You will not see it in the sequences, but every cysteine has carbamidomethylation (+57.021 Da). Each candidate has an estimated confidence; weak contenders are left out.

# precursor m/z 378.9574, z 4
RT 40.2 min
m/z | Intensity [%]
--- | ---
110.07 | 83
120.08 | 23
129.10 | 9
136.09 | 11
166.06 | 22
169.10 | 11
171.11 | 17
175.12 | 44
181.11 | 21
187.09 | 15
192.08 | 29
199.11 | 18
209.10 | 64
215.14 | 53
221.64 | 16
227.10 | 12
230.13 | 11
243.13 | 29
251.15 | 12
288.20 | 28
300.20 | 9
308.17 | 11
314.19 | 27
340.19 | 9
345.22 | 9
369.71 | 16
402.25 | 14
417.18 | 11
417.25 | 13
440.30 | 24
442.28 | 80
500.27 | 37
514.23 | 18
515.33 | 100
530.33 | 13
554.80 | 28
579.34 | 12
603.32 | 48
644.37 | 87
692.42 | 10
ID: VAHPPGFDLHPAVR
Confidence: near certain, 99%
Mods: none; Elemental formula: C70H105N21O17; Cleavages seen: 8 of 13; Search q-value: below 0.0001; Organism: Myxococcus xanthus; Precursor neutral mass: 1511.800 Da
Labelled peaks:
110.07: Imm-H
120.08: Imm-F
171.11: b2
175.12: y1
221.64: y4++
308.17: b3
345.22: y3
417.18: int(PGFD)
442.28: y4
514.23: int(PPGFD)
554.80: y10++
579.34: y5
603.32: y11++
692.42: y6

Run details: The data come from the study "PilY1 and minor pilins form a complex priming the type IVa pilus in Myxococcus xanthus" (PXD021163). Organism: Myxococcus xanthus DK 1622. Recorded for this sample: strain: DK1622 derivative. The enzyme used for digestion was trypsin. Measured on Q Exactive.